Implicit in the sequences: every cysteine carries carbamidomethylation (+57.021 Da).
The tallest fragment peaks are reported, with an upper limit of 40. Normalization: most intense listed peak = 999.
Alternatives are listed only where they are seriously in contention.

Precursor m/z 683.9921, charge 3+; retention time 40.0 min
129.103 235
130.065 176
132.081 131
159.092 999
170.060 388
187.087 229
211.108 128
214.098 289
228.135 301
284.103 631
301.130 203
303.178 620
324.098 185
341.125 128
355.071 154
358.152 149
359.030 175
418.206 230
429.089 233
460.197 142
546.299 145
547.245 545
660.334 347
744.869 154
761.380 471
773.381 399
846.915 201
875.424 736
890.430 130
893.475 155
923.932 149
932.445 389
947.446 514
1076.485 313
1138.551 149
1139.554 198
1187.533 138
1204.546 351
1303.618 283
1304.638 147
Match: WNGFGGKVQEGETIEDGAR (firm, 99%)
Elemental formula: C88H132N26O31; Error: -0.3 ppm; Share of listed intensity explained: 71%; Bonds covered: 15 of 18; Protein match: Oxidized purine nucleoside triphosphate hydrolase (NUDT1, P36639); Protein positions: 32-50; Organism: Homo sapiens; Residues whose order the peaks leave open: G6-K7, G17-R19
Assigned peaks: 303.178 (y3+) | 418.206 (y4+) | 547.245 (y5+) | 660.334 (y6+) | 761.380 (y7+) | 890.430 (y8+) | 947.446 (y9+) | 1076.485 (y10+) | 1204.546 (y11+) | 1303.618 (y12+) | 744.869 (y14++) | 773.381 (y15++) | 846.915 (y16++) | 875.424 (y17++) | 932.445 (y18++) | 301.130 (b2+) | 358.152 (b3+) | 923.932 (y18-NH3++) | 284.103 (b2-NH3+) | 341.125 (b3-NH3+) | 228.135 (internal-VQ) | 159.092 (imm W)

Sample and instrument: The biological source of the sample is Homo sapiens. Digestion: trypsin. Fragmentation was done with HCD.